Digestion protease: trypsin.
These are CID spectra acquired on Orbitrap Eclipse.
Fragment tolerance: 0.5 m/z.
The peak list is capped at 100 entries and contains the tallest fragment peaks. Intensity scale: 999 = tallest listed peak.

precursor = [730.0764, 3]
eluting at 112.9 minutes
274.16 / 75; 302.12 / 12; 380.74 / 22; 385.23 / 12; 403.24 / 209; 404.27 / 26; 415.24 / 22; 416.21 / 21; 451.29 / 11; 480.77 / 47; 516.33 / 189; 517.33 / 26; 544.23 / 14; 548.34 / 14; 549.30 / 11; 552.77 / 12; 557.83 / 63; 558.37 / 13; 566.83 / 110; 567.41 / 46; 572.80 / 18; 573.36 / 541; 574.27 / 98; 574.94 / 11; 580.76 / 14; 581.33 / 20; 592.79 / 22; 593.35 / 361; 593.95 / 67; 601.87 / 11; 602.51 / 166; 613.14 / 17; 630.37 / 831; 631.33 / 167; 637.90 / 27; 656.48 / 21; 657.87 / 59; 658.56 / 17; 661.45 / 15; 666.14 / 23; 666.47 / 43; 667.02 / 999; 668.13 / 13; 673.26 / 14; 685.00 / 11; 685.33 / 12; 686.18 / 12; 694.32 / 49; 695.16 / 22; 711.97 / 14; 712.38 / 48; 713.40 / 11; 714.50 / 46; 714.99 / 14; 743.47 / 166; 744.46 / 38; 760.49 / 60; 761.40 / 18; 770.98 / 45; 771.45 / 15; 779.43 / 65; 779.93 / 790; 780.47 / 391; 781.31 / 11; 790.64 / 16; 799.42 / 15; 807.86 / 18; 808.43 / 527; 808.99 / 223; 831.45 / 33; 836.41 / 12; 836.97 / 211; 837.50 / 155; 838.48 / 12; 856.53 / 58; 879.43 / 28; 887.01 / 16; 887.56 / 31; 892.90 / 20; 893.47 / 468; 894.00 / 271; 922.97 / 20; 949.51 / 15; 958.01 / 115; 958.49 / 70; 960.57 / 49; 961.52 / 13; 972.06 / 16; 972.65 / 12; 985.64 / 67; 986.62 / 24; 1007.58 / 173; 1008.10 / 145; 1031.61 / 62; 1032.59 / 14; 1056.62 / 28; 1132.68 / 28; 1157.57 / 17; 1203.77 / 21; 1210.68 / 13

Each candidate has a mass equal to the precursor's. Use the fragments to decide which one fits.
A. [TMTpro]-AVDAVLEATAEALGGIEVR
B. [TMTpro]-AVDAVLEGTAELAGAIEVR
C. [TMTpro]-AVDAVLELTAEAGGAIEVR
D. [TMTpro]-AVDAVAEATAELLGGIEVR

Chosen: D ([TMTpro]-AVDAVAEATAELLGGIEVR).

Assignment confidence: 99%
Ions assigned: 274.16 y2, 403.24 y3, 404.27 y3 isotope, 516.33 y4, 517.33 y4 isotope, 557.83 b9-H2O++, 566.83 b9++, 573.36 y5, 574.27 y5 isotope, 593.35 b10-H2O++, 602.51 b10++, 630.37 y6, 631.33 y6 isotope, 657.87 b11-H2O++, 667.02 b11++, 743.47 y7, 744.46 y7 isotope, 760.49 b5, 761.40 b5 isotope, 770.98 b13-H2O++, 779.93 b13++, 808.43 b14++, 831.45 b6, 836.97 b15++, 856.53 y8, 893.47 b16++, 958.01 b17++, 960.57 b7, 961.52 b7 isotope, 985.64 y9, 986.62 y9 isotope, 1007.58 b18++, 1031.61 b8, 1032.59 b8 isotope, 1056.62 y10, 1132.68 b9, 1203.77 b10